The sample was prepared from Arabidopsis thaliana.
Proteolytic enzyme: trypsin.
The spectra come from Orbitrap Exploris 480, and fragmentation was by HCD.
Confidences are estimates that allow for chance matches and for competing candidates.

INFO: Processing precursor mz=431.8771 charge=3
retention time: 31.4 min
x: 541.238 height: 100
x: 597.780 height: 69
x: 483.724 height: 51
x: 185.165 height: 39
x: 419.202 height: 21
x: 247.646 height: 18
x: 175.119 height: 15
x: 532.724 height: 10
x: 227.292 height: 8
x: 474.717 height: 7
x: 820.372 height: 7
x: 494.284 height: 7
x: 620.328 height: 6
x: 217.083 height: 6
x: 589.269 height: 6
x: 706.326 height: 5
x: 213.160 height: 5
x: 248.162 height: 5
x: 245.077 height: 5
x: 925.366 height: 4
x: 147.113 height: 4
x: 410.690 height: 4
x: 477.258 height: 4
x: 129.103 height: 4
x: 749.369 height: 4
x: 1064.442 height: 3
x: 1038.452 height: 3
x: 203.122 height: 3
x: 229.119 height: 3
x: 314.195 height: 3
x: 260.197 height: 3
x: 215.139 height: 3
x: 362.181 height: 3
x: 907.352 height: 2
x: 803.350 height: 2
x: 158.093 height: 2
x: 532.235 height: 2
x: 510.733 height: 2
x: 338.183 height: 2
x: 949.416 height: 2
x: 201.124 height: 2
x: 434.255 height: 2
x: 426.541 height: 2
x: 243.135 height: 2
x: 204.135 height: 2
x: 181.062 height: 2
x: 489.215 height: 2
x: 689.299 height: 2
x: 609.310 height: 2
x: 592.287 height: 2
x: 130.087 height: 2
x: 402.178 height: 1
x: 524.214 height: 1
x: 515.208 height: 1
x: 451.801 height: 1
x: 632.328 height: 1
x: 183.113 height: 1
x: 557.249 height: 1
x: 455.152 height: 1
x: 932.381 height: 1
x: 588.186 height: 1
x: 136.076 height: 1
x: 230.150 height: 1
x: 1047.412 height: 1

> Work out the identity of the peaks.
{"y1 +R": 175.119, "y3 +YR": 494.284, "y3 2+": 247.646, "y4 +D": 609.310, "y5 2+ +N": 362.181, "y6 2+ +N": 419.202, "y7 2+ +E": 483.724, "y8 2+ +D": 541.238, "y9 2+ +L": 597.780, "b2 +VL": 213.160, "y1-NH3": 158.093, "y2-NH3": 314.195, "y3-NH3": 477.258, "y4-NH3": 592.287, "y5-NH3": 706.326, "y6-NH3": 820.372, "y6-NH3 2+": 410.690, "y7-NH3": 949.416, "y7-H2O 2+": 474.717, "y8-NH3": 1064.442, "y8-H2O 2+": 532.235, "y8-NH3 2+": 532.724, "y9-NH3 2+": 589.269, "a2": 185.165, "internal-LD-CO": 201.124, "internal-DE-CO": 217.083, "internal-LD": 229.119, "internal-DE": 245.077, "imm Y": 136.076}

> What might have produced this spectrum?
VLDENNDYRR - 0.99

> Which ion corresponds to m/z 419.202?
Peak m/z 419.202 -> y6 2+: the last 6 residues (NNDYRR), charge 2+.